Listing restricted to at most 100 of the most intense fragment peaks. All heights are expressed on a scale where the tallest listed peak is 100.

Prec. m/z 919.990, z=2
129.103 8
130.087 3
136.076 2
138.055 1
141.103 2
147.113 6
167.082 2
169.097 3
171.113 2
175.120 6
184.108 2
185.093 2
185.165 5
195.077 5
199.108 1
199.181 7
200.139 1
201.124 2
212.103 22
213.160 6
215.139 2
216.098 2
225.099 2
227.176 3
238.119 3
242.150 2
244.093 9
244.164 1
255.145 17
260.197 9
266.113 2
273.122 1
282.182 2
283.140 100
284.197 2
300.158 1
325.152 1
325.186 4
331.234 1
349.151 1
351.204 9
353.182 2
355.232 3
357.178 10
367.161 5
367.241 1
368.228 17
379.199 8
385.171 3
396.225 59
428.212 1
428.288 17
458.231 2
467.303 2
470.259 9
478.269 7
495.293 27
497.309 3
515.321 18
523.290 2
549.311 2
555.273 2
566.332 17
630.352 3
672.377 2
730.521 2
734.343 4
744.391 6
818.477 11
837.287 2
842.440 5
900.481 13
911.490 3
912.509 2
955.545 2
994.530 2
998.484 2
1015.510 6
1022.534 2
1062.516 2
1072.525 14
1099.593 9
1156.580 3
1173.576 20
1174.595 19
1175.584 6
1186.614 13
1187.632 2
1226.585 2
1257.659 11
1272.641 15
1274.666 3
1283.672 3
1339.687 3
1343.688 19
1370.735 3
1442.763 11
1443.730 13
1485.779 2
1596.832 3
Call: (+42.01)-LGAIVAVTGDGVNDSPALK
Confidence: 90%
Modifications: acetylation on the N-terminus
Calculated monoisotopic mass: 1837.9785 Da
Matched intensity: 26%
Taxon: Homo sapiens
Fragment annotation:
ion	m/z
y1+	147.113
y2+	260.197
y3+	331.234
y4+	428.288
y5+	515.321
y6+	630.352
y7+	744.391
y9+	900.481
y10+	1015.510
y11+	1072.525
y12+	1173.576
y13+	1272.641
y14+	1343.688
y15+	1442.763
y18++	842.440
y1-H2O+	129.103
y1-NH3+	130.087
y5-H2O+	497.309
y10-NH3+	998.484
p-NH3++	911.490
int GAI	242.150
int PAL	282.182
int AIV	284.197
int AIVA	355.232

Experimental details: Source species: Homo sapiens. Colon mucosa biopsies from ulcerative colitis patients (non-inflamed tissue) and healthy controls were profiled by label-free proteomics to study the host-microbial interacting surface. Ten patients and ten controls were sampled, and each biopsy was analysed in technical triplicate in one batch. Conditions of this sample: material: colon mucosa biopsy (sigmoid); clinical group: ulcerative colitis (non-inflamed tissue); method: nanoLC C18, Q Exactive Plus, positive DDA, label-free. Proteolytic enzyme: trypsin. For these spectra the fragmentation method was HCD.